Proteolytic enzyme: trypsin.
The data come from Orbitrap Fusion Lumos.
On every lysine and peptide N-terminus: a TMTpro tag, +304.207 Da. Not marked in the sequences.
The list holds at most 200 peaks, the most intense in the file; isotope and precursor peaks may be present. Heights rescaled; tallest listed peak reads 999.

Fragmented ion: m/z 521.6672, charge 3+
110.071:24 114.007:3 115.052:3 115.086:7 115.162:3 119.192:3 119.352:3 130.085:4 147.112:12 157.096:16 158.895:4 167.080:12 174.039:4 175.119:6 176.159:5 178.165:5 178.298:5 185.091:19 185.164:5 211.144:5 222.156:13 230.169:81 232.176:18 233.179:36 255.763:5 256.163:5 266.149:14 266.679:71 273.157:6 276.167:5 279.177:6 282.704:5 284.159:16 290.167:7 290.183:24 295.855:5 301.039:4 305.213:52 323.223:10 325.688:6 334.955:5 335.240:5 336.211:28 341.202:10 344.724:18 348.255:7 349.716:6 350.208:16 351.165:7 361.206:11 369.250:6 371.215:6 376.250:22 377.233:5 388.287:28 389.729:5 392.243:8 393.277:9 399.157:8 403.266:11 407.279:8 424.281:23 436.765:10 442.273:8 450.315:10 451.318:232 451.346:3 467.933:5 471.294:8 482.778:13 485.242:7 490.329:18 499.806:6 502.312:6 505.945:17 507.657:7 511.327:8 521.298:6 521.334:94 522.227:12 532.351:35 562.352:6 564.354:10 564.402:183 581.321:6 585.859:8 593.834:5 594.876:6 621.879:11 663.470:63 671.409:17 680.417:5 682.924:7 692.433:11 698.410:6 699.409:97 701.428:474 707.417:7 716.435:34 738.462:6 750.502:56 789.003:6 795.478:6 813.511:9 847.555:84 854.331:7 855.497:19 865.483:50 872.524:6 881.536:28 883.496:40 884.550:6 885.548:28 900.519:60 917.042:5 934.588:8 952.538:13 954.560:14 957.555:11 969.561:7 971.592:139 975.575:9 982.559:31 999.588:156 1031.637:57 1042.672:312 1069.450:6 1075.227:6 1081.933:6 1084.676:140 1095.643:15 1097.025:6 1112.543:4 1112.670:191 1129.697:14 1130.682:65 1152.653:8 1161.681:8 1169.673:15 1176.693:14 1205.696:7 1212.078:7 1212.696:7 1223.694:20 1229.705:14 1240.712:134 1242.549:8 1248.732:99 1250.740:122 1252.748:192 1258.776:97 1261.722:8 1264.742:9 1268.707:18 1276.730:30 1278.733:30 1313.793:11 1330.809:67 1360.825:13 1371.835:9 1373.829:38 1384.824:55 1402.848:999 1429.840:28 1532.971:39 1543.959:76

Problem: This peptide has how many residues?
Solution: It has 9 residues.

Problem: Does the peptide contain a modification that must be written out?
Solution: No modifications to list.

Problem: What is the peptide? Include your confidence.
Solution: ARPSPSVIK 99%

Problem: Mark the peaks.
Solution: 451.318 (y1), 564.402 (y2), 282.704 (y2^2+), 663.470 (y3), 750.502 (y4), 847.555 (y5), 424.281 (y5^2+), 934.588 (y6), 1031.637 (y7), 376.250 (b1), 532.351 (b2), 266.679 (b2^2+), 716.435 (b4), 900.519 (b6), 999.588 (b7), 1112.670 (b8), 585.859 (y8-NH3^2+), 699.409 (b4-NH3), 349.716 (b4-H2O^2+), 350.208 (b4-NH3^2+), 795.478 (b5-H2O), 883.496 (b6-NH3), 982.559 (b7-NH3), 1095.643 (b8-NH3), 348.255 (a1), 872.524 (a6), 971.592 (a7), 1084.676 (a8), 266.149 (PSV-H2O internal), 284.159 (PSV internal), 305.213 (intact tag)

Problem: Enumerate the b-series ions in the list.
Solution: b1, b2, b4, b6, b7 and b8.